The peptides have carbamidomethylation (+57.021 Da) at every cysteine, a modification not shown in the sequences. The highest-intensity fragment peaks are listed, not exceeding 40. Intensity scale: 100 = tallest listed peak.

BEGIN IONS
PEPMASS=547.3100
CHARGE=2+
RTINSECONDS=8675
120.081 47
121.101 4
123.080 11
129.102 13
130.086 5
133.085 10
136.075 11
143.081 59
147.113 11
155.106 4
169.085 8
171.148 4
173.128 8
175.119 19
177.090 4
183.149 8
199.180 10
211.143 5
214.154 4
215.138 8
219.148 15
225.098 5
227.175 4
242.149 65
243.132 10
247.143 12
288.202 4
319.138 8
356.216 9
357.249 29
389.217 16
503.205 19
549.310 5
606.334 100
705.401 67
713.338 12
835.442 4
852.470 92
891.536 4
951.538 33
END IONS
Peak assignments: 120.08 -> immonium F, 143.08 -> b1+, 175.12 -> y1+, 214.15 -> a2+, 219.15 -> VF-CO internal, 242.15 -> b2+, 247.14 -> VF internal, 288.20 -> y2+, 319.14 -> GNF internal, 389.22 -> b3+, 549.31 -> y4+, 606.33 -> y5+, 705.40 -> y6+, 835.44 -> y7-NH3+, 852.47 -> y7+, 951.54 -> y8+
Possible sequences:
1. [Carbamyl]-VVFVGNFLR - 99%
Mods: carbamylation on the N-terminus
Elemental formula: C52H80N14O12
Precursor error: -2.3 ppm
Intensity explained: 72%
Backbone bonds with an ion: 7 of 8
Order taken from the database: N6-F7

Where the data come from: Biological source: Homo sapiens. Sample conditions: run type: fraction series; strain: HEK293; material: cells; dose: 1 mg peptide; fraction: 04. Protease: trypsin. Precursors were fragmented using HCD.